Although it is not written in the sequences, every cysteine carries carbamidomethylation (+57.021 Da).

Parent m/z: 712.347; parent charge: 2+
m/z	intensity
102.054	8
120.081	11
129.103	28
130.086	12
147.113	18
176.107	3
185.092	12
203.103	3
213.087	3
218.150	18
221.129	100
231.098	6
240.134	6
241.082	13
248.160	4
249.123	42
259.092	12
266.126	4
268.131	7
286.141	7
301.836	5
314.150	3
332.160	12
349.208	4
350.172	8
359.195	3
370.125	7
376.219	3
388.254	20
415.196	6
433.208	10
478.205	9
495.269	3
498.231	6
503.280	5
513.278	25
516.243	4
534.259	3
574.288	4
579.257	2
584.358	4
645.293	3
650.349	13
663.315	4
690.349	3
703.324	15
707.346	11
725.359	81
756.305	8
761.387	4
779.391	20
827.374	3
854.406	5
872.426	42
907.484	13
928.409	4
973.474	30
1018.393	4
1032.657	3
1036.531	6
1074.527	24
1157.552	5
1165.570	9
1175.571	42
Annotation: 120.081 F immonium | 129.103 y1-H2O | 130.086 y1-NH3 | 147.113 y1 | 185.092 internal PD-CO | 203.103 internal TT | 213.087 internal PD | 221.129 a2 | 248.160 y2 | 249.123 b2 | 266.126 internal HQ | 332.160 b3-H2O | 350.172 b3 | 359.195 y3-NH3 | 376.219 y3 | 433.208 b4-H2O | 478.205 internal PDHQ | 495.269 y4-H2O | 513.278 y4 | 534.259 b5-H2O | 707.346 y6-H2O | 725.359 y6 | 872.426 y7 | 973.474 y8 | 1074.527 y9 | 1157.552 y10-H2O | 1175.571 y10
Matches:
1. TFTTTFPDHQTK: 0.99
Calculated monoisotopic mass: 1422.6779 Da
Cleavages seen: 9 of 11
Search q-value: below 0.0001
Protein: MYG1 protein (SMACR_06284, A0A8S9A3L3)
Location: 83-94
Taxon: Sordaria macrospora
Likely also present: EEEEKEFDGLAK (2+), giving 218.150 y2 | 259.092 b2 | 388.254 y4 | 503.280 y5 | 650.349 y6 | 779.391 y7 | 907.484 y8 | 1036.531 y9 | 1165.570 y10

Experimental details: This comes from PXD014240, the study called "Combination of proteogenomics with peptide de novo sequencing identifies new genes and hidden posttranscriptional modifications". The sample was taken from Sordaria macrospora. Sample details: strain: R19027 (wild type); genotype: wild type; genome: PRJNA391581; material: mycelium; time: 7 days; medium: BMM liquid medium; method: trypsin digestion, pH 8. Digestion enzyme: trypsin.